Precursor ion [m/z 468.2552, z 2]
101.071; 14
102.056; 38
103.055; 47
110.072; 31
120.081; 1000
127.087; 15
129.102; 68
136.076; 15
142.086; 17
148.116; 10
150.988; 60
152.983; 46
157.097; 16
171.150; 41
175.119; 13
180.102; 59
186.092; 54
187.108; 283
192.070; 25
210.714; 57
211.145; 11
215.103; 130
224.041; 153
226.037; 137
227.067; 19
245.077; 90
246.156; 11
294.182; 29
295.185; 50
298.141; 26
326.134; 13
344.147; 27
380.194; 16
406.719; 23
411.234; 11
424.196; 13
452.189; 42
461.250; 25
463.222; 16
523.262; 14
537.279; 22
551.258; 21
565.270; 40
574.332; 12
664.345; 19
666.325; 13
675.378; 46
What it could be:
  IM(ox)TLATGGR: medium, 70%
Measured neutral mass: 934.496 Da
Matched peaks: y1 (175.119), y5 (461.250), y6 (574.332), y7 (675.378)

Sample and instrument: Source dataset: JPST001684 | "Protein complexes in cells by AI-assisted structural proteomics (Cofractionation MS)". Origin (species): Bacillus subtilis subsp. subtilis str. 168. Sample details: strain: 168. The protein sample was treated with trypsin for digestion. The spectra were recorded on Q Exactive.